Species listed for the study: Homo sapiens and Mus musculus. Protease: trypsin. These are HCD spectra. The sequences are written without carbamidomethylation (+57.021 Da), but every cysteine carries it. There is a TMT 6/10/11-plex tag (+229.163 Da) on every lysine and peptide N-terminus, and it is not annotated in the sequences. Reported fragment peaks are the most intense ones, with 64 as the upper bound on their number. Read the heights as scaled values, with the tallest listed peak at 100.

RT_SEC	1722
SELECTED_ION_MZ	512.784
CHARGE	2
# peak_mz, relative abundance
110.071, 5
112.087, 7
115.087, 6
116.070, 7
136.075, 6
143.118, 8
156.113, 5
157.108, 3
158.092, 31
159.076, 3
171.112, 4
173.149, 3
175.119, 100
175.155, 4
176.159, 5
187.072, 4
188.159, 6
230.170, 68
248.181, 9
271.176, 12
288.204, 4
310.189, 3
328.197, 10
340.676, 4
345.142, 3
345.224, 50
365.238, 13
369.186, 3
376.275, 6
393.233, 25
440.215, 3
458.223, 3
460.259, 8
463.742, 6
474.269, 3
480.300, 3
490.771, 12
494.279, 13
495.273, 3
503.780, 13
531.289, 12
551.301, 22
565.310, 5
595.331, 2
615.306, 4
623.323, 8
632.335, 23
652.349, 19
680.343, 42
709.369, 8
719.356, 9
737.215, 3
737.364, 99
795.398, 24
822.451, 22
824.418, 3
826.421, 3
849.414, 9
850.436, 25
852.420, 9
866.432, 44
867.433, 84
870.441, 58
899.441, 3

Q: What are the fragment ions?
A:
mz,ion
175.119,y(1) +R
288.204,y(2) +L
345.224,y(3) +G
474.269,y(4) +E
531.289,y(5) +G
632.335,y(6) +T
393.233,b(1) +Y
494.279,b(2) +T
551.301,b(3) +G
680.343,b(4) +E
737.364,b(5) +G
157.108,y(1)-18
158.092,y(1)-17
271.176,y(2)-17
328.197,y(3)-17
615.306,y(6)-17
719.356,b(5)-18
365.238,a(1)
652.349,a(4)
709.369,a(5)
503.780,precursor-18^2
143.118,internal GL-28
159.076,internal TG
171.112,internal GL
187.072,internal GE
345.142,internal TGEG
112.087,immonium R-17
136.075,immonium Y
230.170,tag ion

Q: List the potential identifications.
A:
* YTGEGLR | 99%